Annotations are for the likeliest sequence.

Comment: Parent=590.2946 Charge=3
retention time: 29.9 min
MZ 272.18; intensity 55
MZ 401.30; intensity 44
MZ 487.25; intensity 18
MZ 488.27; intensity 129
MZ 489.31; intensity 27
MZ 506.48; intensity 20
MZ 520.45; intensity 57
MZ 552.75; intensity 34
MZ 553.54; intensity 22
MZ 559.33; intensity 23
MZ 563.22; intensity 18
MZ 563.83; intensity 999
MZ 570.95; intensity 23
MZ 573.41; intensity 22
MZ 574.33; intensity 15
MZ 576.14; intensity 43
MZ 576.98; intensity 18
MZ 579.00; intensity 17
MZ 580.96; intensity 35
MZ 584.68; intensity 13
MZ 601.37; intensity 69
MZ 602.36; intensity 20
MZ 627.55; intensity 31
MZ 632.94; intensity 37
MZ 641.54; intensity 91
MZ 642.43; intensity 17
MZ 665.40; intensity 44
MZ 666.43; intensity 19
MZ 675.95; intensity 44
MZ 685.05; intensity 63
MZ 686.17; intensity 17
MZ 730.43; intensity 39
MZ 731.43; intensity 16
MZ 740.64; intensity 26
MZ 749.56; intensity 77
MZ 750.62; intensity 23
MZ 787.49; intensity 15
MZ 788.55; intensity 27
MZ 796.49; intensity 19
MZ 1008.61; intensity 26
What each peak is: 272.18 y2+ +PR, 401.30 y3+ +E, 488.27 y4+ +S, 601.37 y5+ +I, 730.43 y6+ +E, 552.75 y9++ +MNE, 665.40 b6+, 796.49 b7+ +M, 520.45 b9++ +NE, 641.54 b11++ +EI, 685.05 b12++ +S, 749.56 b13++ +E, 675.95 b12-H2O++, 489.31 y4+ iso1, 602.36 y5+ iso1, 666.43 b6+ iso1, 731.43 y6+ iso1
What it could be:
  MHILGIMNEEISEPR (99%)
Molecular formula: C75H125N21O24S2
Error: -1.6 ppm
Intensity explained: 36%
Cleavages seen: 7 of 14
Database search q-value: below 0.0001
Species: Eubacterium limosum

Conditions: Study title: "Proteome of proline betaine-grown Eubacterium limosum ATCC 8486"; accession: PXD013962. In terms of species, the sample is from Eubacterium limosum. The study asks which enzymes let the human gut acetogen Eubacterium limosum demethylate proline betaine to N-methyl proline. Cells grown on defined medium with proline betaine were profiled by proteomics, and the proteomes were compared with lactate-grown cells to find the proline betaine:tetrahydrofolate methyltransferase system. The peptides result from digestion with trypsin. The peptides were measured on Orbitrap Fusion. MS2 resolution: low (0.5 m/z tolerance).